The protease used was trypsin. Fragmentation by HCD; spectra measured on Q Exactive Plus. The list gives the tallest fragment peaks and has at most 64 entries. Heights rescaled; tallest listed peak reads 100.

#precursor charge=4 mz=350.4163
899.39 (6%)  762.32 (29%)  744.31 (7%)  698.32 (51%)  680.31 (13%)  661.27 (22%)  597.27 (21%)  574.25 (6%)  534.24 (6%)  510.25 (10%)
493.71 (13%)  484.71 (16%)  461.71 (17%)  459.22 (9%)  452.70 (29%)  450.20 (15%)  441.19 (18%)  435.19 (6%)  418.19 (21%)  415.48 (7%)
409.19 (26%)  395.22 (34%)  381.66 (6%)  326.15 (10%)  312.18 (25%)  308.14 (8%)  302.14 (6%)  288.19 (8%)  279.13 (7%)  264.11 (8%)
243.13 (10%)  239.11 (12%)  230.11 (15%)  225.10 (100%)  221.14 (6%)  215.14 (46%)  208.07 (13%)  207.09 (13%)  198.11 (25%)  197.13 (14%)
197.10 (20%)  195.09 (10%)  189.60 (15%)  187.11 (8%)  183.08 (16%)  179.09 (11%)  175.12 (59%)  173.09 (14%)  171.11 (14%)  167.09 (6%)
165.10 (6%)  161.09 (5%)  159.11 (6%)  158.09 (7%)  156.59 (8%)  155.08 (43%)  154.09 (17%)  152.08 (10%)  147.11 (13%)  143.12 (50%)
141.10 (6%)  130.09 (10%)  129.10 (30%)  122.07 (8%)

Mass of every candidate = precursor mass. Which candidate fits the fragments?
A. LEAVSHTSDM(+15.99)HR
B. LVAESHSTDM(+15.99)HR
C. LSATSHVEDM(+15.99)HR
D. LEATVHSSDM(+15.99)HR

Which one? A, LEAVSHTSDM(+15.99)HR. The counts of b and y ions that match are 13 for A, 11 for B, 6 for C and 8 for D.

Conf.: 0.99
Ion assignments:
- 156.59: y2(2+)
- 158.09: y1-NH3
- 175.12: y1
- 198.11: y3-CH4SO(2+)
- 215.14: a2
- 230.11: y3(2+)
- 243.13: b2
- 312.18: y2
- 326.15: int. SHT
- 381.66: y6(2+)
- 395.22: y3-CH4SO
- 418.19: y7-CH4SO(2+)
- 441.19: y7-H2O(2+)
- 450.20: y7(2+)
- 459.22: y3
- 461.71: b9-H2O(2+)
- 484.71: y8-H2O(2+)
- 493.71: y8(2+)
- 510.25: y4-CH4SO
- 534.24: y9-H2O(2+)
- 574.25: y4
- 661.27: y5
- 698.32: y6-CH4SO
- 744.31: y6-H2O
- 762.32: y6
- 899.39: y7